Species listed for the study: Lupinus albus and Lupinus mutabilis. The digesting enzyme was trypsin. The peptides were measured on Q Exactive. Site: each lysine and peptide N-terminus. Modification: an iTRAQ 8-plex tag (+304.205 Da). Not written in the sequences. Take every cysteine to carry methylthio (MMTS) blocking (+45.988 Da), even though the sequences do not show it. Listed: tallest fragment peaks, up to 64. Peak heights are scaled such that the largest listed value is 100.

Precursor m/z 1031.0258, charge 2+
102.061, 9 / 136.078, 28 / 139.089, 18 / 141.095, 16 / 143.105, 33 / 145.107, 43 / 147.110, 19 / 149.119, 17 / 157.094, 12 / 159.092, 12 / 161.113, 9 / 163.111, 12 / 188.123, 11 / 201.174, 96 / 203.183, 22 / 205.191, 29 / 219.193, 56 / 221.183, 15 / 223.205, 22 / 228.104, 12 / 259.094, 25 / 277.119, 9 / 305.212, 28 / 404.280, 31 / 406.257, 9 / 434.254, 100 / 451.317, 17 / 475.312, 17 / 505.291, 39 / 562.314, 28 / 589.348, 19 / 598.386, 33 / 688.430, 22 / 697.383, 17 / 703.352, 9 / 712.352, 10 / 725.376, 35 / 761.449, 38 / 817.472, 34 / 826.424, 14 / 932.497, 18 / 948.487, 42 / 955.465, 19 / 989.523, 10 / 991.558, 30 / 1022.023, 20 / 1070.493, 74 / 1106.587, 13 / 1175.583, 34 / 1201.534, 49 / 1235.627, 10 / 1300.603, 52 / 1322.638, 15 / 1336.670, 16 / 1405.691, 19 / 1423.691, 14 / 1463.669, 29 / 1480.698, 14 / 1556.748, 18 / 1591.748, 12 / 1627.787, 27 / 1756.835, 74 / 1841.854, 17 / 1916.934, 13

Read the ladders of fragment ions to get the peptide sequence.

The neutral mass of the precursor (m/z 1031.0258, 2+) is 2060.037 Da.

y series, read from the C-terminus, starting from water plus a proton (19.018):
y2 598.386: +579.368 = a gap consistent with F + K(+304.21)
y3 761.449: +163.063 = Y
y5 991.558: +230.109 = a gap consistent with E + T, or M + V
y6 1106.587: +115.029 = D
y7 1235.627: +129.040 = E
y8 1336.670: +101.043 = T
y10 1556.748: +220.078 = a gap consistent with G + Y
y11 1627.787: +71.039 = A
Gap between the last y ion and the whole peptide (MH+): 433.26 = E with the terminal +304.21

From the N-terminus, the b series, with one proton (1.007) as its origin:
b1 434.254: +433.247 = E with the terminal +304.21
b2 505.291: +71.037 = A
b3 562.314: +57.023 = G
b4 725.376: +163.062 = Y
b5 826.424: +101.048 = T
b6 955.465: +129.041 = E
b7 1070.493: +115.028 = D
b8 1201.534: +131.041 = M
b9 1300.603: +99.069 = V
b10 1463.669: +163.066 = Y
Subtract the last b ion from the whole peptide (MH+, less water): 579.36 = a gap consistent with F + K(+304.21)

Result: EAGYTEDMVY[gap 579.368], incomplete where a mass is shown.

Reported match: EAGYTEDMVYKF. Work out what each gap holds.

K[+304.2054]F accounts for the 579.368 gap (calc. 579.369).
Total: 2060.039 Da calculated, 2060.037 Da from the precursor.

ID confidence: 0.99
Peak annotations: y_2 = 598.386, y_3 = 761.449, y_5 = 991.558, y_6 = 1106.587, y_7 = 1235.627, y_8 = 1336.670, y_10 = 1556.748, y_11 = 1627.787, b_1 = 434.254, b_2 = 505.291, b_3 = 562.314, b_4 = 725.376, b_5 = 826.424, b_6 = 955.465, b_7 = 1070.493, b_8 = 1201.534, b_9 = 1300.603, b_10 = 1463.669, b_11++ = 948.487, a_1 = 406.257, a_4 = 697.383, precursor-H2O++ = 1022.023, cleaved tag = 305.212